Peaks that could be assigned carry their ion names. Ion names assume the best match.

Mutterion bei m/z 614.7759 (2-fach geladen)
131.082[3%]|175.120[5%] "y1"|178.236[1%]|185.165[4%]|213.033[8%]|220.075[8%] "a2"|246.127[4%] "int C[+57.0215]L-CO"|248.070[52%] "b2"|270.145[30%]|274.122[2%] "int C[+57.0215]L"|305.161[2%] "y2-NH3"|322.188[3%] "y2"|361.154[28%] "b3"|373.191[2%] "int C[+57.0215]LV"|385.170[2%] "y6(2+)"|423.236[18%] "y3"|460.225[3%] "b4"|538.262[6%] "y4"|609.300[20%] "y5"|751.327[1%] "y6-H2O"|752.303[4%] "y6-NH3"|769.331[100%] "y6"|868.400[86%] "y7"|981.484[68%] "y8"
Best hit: SC[+57.0215]LVC[+57.0215]ADTFR
Certainty: very high, 99%
Modified residues: carbamidomethylation on C2 and carbamidomethylation on C5; Formula: C50H81N15O17S2; Theoretical neutral mass: 1227.5376 Da; Mass error: -0.3 ppm; Explained intensity: 90%; Cleavages seen: 8 of 9; Measured neutral mass: 1227.537 Da; Residues the ladder does not order: S1-C2

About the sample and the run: The study covers Spodoptera frugiperda and Trichoplusia ni. Sample conditions: strain: High Five; material: cells; extract: tryptic peptides, high pH reversed-phase prefractionated; method: MaxQuant Andromeda peak list, HCD FTMS. The protease used was trypsin. The software merged each recognised isotope cluster into one peak at charge 1.